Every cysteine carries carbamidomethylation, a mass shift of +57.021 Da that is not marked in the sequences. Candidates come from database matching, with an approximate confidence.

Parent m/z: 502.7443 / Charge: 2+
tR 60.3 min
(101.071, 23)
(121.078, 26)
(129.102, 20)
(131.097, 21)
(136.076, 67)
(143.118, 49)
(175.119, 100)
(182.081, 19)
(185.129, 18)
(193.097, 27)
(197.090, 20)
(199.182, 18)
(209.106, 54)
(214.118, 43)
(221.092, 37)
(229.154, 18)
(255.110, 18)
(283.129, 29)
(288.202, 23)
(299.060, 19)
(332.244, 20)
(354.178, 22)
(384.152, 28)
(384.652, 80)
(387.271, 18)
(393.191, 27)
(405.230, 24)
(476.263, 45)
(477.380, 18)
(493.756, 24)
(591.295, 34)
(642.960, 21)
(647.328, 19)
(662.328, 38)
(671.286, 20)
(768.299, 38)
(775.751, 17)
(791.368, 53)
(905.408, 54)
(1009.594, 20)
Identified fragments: [(175.119, "y1"), (197.090, "b2-NH3"), (214.118, "b2"), (405.230, "y3"), (476.263, "y4"), (591.295, "y5"), (662.328, "y6"), (791.368, "y7"), (905.408, "y8")]
Ranking:
1. VNEADAVMR (prob. 99%)
Molecular formula: C40H69N13O15S; Calculated mass: 1003.4757 Da; Precursor mass error: -1.6 ppm; Explained intensity: 32%; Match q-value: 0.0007; Measured neutral mass: 1003.474 Da

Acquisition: The sample derives from Physcomitrium patens. The study asks how loss of the plastid/mitochondrial glutathione reductase GR1 affects the moss proteome and redox balance. Wild-type background (redox sensor line) and gr1 knockout protonema were metabolically labelled with 15N and mixed, under low light or after 1 h of high light, with one label swap per light condition. Experimental condition: material: protonema; treatment: high light; time: 1 h; mixed genotypes: wild type background (plastid roGFP2 sensor line) and gr1 knockout. Proteins were cut into peptides with trypsin. Instrument used: Q Exactive. Fragmentation used: HCD.